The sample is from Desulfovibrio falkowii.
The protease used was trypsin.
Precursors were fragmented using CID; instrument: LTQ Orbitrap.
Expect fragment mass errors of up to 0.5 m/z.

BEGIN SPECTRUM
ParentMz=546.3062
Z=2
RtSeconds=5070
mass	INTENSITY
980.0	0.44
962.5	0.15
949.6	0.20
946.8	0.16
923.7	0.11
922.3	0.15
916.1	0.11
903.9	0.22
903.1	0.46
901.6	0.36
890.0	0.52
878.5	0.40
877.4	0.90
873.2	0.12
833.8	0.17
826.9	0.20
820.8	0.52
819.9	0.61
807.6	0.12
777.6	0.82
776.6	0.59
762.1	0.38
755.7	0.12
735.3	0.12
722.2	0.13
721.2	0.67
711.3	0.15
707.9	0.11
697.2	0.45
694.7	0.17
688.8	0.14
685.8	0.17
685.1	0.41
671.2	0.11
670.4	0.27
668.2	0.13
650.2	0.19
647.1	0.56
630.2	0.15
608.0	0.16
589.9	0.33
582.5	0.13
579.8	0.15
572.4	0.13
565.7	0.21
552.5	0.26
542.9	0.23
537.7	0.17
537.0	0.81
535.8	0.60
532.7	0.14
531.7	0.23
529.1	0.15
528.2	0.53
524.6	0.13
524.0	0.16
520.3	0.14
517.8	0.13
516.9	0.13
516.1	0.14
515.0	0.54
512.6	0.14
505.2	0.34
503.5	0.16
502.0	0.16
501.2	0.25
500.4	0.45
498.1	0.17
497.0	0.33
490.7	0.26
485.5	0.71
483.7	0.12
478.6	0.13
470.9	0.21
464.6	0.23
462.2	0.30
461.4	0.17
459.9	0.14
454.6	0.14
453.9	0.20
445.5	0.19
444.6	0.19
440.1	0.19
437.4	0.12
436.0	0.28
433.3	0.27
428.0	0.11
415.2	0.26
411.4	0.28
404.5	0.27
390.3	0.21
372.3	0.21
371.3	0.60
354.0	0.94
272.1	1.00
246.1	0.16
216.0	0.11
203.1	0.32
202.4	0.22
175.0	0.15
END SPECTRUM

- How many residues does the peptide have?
  9 residues long.

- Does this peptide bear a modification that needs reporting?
  Modifications to report: none.

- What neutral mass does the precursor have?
  Applying (m/z − 1.00728) × 2 yields 1090.598 Da.

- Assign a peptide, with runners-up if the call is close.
    TTLEYLVPR: 99%

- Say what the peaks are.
  y1 or a2 175.0; b2 203.1; y2 272.1; y3 371.3; y3 iso1 372.3; p-H2O^2 537.0; y5 647.1; b6 721.2; b6 iso1 722.2; y6 776.6

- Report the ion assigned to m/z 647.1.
  At m/z 647.1 the ion is y5, which denotes the last 5 residues (YLVPR), charge 1+.

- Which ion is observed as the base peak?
  m/z 272.1 is labelled y2, which refers to the last 2 residues (PR), charge 1+.

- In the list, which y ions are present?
  y2, y3, y5 and y6.